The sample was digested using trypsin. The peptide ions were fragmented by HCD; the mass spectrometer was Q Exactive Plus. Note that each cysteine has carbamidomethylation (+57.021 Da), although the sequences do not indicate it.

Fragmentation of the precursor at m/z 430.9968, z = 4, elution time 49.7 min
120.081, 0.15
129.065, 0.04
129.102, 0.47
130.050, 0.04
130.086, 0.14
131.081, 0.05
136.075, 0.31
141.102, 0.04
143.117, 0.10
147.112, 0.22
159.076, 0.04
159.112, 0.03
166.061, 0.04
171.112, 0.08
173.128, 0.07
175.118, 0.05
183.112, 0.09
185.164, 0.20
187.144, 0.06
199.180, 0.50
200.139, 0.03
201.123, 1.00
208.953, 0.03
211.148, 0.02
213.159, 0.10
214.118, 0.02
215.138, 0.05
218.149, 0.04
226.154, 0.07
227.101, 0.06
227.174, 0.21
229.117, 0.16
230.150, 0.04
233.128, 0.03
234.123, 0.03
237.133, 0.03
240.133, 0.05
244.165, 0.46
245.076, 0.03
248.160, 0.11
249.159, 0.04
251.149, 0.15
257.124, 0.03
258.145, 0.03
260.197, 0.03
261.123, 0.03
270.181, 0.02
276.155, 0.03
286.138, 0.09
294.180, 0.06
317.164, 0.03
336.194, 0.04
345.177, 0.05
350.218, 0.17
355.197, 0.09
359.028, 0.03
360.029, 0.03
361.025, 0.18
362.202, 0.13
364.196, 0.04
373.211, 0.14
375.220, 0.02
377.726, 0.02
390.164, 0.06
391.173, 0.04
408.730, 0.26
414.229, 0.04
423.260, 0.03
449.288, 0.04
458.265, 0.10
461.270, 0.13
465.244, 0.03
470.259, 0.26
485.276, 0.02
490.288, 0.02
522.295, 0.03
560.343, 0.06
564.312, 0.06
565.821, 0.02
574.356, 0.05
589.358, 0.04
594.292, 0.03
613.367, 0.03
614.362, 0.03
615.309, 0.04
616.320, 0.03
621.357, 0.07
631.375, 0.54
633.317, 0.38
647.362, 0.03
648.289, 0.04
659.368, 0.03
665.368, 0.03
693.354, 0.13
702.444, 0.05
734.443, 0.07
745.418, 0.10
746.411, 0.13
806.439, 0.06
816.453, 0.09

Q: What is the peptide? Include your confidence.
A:
* IHVVDELVAGQKPSTK, probability 0.99

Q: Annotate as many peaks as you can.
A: 147.112 y1, 248.160 y2, 560.343 y5, 745.418 y7, 373.211 y7++, 816.453 y8, 408.730 y8++, 458.265 y9++, 251.149 b2, 350.218 b3, 449.288 b4, 564.312 b5, 693.354 b6, 806.439 b7, 129.102 y1-H2O, 130.086 y1-NH3, 230.150 y2-H2O, 414.229 y4-H2O

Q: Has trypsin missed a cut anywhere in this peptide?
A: It has none.